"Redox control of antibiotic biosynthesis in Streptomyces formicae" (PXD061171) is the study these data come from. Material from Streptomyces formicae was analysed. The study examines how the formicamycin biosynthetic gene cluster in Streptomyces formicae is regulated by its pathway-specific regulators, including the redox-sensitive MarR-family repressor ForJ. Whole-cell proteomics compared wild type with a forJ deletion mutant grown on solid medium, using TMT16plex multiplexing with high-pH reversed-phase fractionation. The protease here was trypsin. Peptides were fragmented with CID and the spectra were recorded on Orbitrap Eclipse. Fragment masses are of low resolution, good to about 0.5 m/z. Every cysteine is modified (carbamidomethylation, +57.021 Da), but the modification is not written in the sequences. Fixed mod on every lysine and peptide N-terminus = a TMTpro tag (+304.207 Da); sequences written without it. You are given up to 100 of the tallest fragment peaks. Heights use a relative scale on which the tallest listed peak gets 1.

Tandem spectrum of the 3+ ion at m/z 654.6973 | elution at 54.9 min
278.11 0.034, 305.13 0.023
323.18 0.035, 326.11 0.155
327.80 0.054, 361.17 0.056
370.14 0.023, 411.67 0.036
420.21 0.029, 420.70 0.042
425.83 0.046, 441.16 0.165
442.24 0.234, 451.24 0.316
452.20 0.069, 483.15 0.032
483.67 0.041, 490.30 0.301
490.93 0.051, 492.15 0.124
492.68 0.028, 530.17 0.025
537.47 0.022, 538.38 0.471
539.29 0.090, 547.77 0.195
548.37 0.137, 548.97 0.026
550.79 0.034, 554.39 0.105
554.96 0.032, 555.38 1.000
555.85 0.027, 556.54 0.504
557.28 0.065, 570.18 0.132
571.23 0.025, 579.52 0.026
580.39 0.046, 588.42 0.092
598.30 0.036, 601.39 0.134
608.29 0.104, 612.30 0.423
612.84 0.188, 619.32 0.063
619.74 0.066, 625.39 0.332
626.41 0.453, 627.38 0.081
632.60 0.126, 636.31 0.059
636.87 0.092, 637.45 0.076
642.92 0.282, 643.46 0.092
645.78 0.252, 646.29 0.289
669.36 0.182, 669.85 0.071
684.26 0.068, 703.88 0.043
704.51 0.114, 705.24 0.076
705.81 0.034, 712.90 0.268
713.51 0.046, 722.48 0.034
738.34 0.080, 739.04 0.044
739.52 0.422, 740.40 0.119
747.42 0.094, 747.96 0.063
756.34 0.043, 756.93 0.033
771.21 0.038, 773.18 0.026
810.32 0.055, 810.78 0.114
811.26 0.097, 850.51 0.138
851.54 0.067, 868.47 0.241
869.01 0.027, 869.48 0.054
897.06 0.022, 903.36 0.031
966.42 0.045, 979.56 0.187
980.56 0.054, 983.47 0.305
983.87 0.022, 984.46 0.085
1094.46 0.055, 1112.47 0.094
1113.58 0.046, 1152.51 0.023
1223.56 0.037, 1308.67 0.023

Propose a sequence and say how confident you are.
1. HLVPVEDENSSK: 99%

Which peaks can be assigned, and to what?
442.24 b1, 451.24 y1, 452.20 y1 13C, 490.30 b6^2, 492.15 y6^2, 538.38 y2, 539.29 y2 13C, 547.77 b7^2 or y7-H2O^2, 555.38 b2, 608.29 y3-NH3, 612.30 b8^2, 625.39 y3, 626.41 a3, 645.78 y9-H2O^2, 669.36 b9^2, 704.51 y10^2, 712.90 b10^2, 739.52 y4, 740.40 y4 13C, 747.42 b11-H2O^2, 756.34 b11^2, 850.51 b5, 851.54 b5 13C, 868.47 y5, 979.56 b6, 980.56 b6 13C, 983.47 y6, 1112.47 y7, 1113.58 y7 13C, 1223.56 b8, 1308.67 y9

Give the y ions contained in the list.
y1, y2, y3, y4, y5, y6, y7, y9 and y10.